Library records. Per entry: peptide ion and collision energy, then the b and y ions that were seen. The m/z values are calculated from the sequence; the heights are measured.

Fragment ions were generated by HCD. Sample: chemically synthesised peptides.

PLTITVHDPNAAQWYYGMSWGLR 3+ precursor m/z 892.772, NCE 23
peak(175.119, 134) "y1"; peak(211.144, 198) "b2"; peak(288.203, 27) "y2"; peak(312.192, 125) "b3"; peak(345.224, 173) "y3"
peak(425.276, 39) "b4"; peak(485.234, 52) "y8++"; peak(526.324, 41) "b5"; peak(531.304, 129) "y4"; peak(544.790, 45) "b10++"
peak(566.766, 41) "y9++"; peak(580.309, 234) "b11++"; peak(615.828, 268) "b12++"; peak(618.336, 275) "y5"; peak(659.805, 109) "y10++"
peak(679.857, 919) "b13++"; peak(723.835, 98) "y11++"; peak(749.376, 165) "y6"; peak(762.451, 43) "b7"; peak(772.896, 564) "b14++"
peak(806.398, 820) "y7"; peak(854.428, 264) "b15++"; peak(877.478, 156) "b8"; peak(900.420, 60) "y15++"; peak(935.960, 103) "b16++"
peak(964.471, 75) "b17++"; peak(969.461, 1000) "y8"; peak(1088.573, 42) "b10"; peak(1132.524, 520) "y9"; peak(1159.611, 80) "b11"
peak(1230.648, 218) "b12"; peak(1318.604, 330) "y10"; peak(1358.706, 260) "b13"; peak(1446.662, 112) "y11"

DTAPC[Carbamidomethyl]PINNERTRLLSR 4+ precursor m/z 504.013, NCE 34
peak(175.119, 104) "y1"; peak(217.082, 126) "b2"; peak(262.151, 7) "y2"; peak(288.119, 8) "b3"; peak(301.195, 5) "y7+++"
peak(373.238, 9) "y6++"; peak(420.237, 11) "y10+++"; peak(451.288, 32) "y7++"; peak(457.932, 11) "y11+++"; peak(488.319, 9) "y4"
peak(490.283, 823) "y12+++"; peak(543.627, 402) "y13+++"; peak(575.977, 1000) "y14+++"; peak(599.656, 264) "y15+++"; peak(629.852, 18) "y10++"
peak(633.339, 8) "y16+++"; peak(686.394, 10) "y11++"; peak(734.921, 239) "y12++"; peak(814.936, 33) "y13++"; peak(863.462, 5) "y14++"

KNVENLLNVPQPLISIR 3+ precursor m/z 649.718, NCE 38
peak(175.119, 318) "y1"; peak(288.203, 25) "y2"; peak(342.214, 41) "b3"; peak(349.695, 16) "b6++"; peak(349.732, 59) "y6++"
peak(375.235, 116) "y3"; peak(462.287, 38) "y8++"; peak(463.259, 15) "b8++"; peak(471.256, 40) "b4"; peak(488.319, 123) "y4"
peak(512.793, 25) "b9++"; peak(585.299, 166) "b5"; peak(601.403, 91) "y5"; peak(698.456, 1000) "y6"; peak(811.467, 128) "b7"
peak(826.515, 87) "y7"; peak(923.567, 881) "y8"; peak(925.510, 224) "b8"; peak(1022.636, 21) "y9"; peak(1024.579, 60) "b9"
peak(1136.679, 38) "y10"

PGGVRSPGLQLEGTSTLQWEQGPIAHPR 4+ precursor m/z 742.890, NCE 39
peak(155.081, 531) "b2"; peak(175.119, 955) "y1"; peak(212.103, 307) "b3"; peak(272.172, 1000) "y2"; peak(311.171, 124) "b4"
peak(354.693, 101) "b8++"; peak(409.231, 428) "y3"; peak(411.235, 259) "b9++"; peak(438.246, 75) "y8++"; peak(467.272, 178) "b5"
peak(475.264, 651) "b10++"; peak(480.268, 365) "y4"; peak(531.806, 92) "b11++"; peak(554.305, 185) "b6"; peak(596.328, 168) "b12++"
peak(624.838, 119) "b13++"; peak(690.405, 521) "y6"; peak(708.379, 402) "b8"; peak(747.426, 802) "y7"; peak(821.463, 587) "b9"
peak(875.485, 477) "y8"; peak(949.521, 465) "b10"; peak(1004.527, 467) "y9"; peak(1190.607, 357) "y10"; peak(1318.665, 148) "y11"

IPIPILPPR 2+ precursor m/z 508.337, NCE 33
peak(175.119, 12) "y1"; peak(211.144, 460) "b2"; peak(272.172, 3) "y2"; peak(324.228, 103) "b3"; peak(346.726, 401) "y6++"
peak(369.224, 110) "y3"; peak(403.268, 14) "y7++"; peak(421.281, 15) "b4"; peak(451.795, 11) "y8++"; peak(482.309, 126) "y4"
peak(534.365, 11) "b5"; peak(595.393, 61) "y5"; peak(647.449, 3) "b6"; peak(692.445, 1000) "y6"; peak(805.529, 131) "y7"
peak(902.582, 63) "y8"

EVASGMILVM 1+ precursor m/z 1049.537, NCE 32
peak(229.118, 145) "b2"; peak(300.155, 133) "b3"; peak(444.209, 287) "b5"; peak(575.249, 1000) "b6"; peak(688.333, 495) "b7"
peak(801.417, 147) "b8"

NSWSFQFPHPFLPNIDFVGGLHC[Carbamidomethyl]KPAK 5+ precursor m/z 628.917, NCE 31
peak(147.113, 163) "y1"; peak(202.082, 286) "b2"; peak(218.150, 46) "y2"; peak(315.203, 343) "y3"; peak(356.199, 24) "y10+++"
peak(370.697, 107) "y6++"; peak(388.162, 360) "b3"; peak(405.222, 26) "y11+++"; peak(443.298, 62) "y4"; peak(455.750, 97) "y8++"
peak(475.194, 65) "b4"; peak(484.261, 881) "y9++"; peak(533.795, 700) "y10++"; peak(551.624, 111) "y15+++"; peak(603.328, 158) "y5"
peak(607.329, 877) "y11++"; peak(622.262, 32) "b5"; peak(664.843, 1000) "y12++"; peak(716.379, 65) "y19+++"; peak(721.385, 235) "y13++"
peak(740.387, 249) "y6"; peak(744.857, 128) "b12++"; peak(778.406, 106) "y14++"; peak(797.753, 45) "y21+++"; peak(826.932, 116) "y15++"
peak(840.439, 56) "y22+++"; peak(850.404, 94) "b14++"; peak(853.471, 36) "y7"; peak(883.475, 30) "y16++"; peak(889.462, 36) "y23+++"
peak(897.389, 30) "b7"; peak(910.493, 76) "y8"; peak(967.514, 316) "y9"; peak(1005.535, 85) "y18++"; peak(1066.583, 71) "y10"
peak(1488.706, 34) "b12"

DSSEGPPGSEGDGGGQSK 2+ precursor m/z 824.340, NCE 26
peak(147.113, 23) "y1"; peak(203.066, 15) "b2"; peak(234.145, 56) "y2"; peak(290.098, 16) "b3"; peak(362.203, 12) "y3"
peak(419.141, 56) "b4"; peak(419.225, 26) "y4"; peak(476.162, 92) "b5"; peak(476.246, 25) "y5"; peak(533.268, 79) "y6"
peak(538.236, 8) "y12++"; peak(573.215, 51) "b6"; peak(586.763, 1000) "y13++"; peak(615.273, 550) "y14++"; peak(648.295, 29) "y7"
peak(670.268, 25) "b7"; peak(679.795, 116) "y15++"; peak(705.316, 140) "y8"; peak(723.311, 163) "y16++"; peak(727.289, 30) "b8"
peak(766.827, 24) "y17++"; peak(814.321, 40) "b9"; peak(834.359, 88) "y9"; peak(921.391, 68) "y10"; peak(943.364, 41) "b10"
peak(978.412, 86) "y11"; peak(1000.385, 11) "b11"; peak(1075.465, 209) "y12"; peak(1115.412, 21) "b12"; peak(1172.518, 256) "y13"
peak(1229.539, 226) "y14"; peak(1286.477, 3) "b15"; peak(1358.582, 14) "y15"; peak(1414.535, 14) "b16"; peak(1501.567, 7) "b17"

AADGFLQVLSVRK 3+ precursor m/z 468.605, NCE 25
peak(143.081, 221) "b2"; peak(147.113, 58) "y1"; peak(258.108, 45) "b3"; peak(301.703, 15) "y5++"; peak(402.282, 18) "y3"
peak(415.266, 23) "y7++"; peak(471.808, 97) "y8++"; peak(489.314, 71) "y4"; peak(545.343, 51) "y9++"; peak(573.853, 308) "y10++"
peak(602.398, 98) "y5"; peak(631.367, 1000) "y11++"; peak(666.885, 282) "y12++"; peak(701.467, 77) "y6"; peak(703.341, 30) "b7"
peak(829.525, 66) "y7"

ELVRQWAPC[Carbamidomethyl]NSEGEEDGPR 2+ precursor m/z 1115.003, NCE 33
peak(175.119, 46) "y1"; peak(243.134, 26) "b2"; peak(272.172, 23) "y2"; peak(329.193, 1000) "y3"; peak(444.220, 74) "y4"
peak(498.303, 61) "b4"; peak(573.263, 48) "y5"; peak(626.362, 21) "b5"; peak(673.768, 9) "y12++"; peak(759.327, 90) "y7"
peak(812.441, 33) "b6"; peak(883.478, 104) "b7"; peak(944.406, 10) "y16++"; peak(975.401, 22) "y9"; peak(1050.482, 93) "y18++"
peak(1089.444, 12) "y10"; peak(1254.605, 13) "b10"; peak(1346.528, 114) "y12"; peak(1417.565, 26) "y13"; peak(1470.679, 34) "b12"
peak(1603.644, 11) "y14"; peak(1900.813, 75) "b16"

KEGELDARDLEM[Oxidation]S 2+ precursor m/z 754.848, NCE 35
peak(106.050, 62) "y1"; peak(253.085, 496) "y2"; peak(258.145, 551) "b2"; peak(315.166, 188) "b3"; peak(382.128, 69) "y3"
peak(444.209, 265) "b4"; peak(495.212, 27) "y4"; peak(507.746, 361) "b9++"; peak(557.293, 303) "b5"; peak(564.288, 240) "b10++"
peak(628.810, 795) "b11++"; peak(672.320, 508) "b6"; peak(702.327, 383) "b12++"; peak(743.357, 80) "b7"; peak(766.340, 140) "y6"
peak(837.377, 1000) "y7"; peak(899.458, 61) "b8"; peak(952.404, 496) "y8"; peak(1014.485, 285) "b9"; peak(1065.488, 357) "y9"
peak(1127.569, 127) "b10"; peak(1194.531, 86) "y10"; peak(1251.552, 708) "y11"; peak(1256.612, 272) "b11"; peak(1380.595, 311) "y12"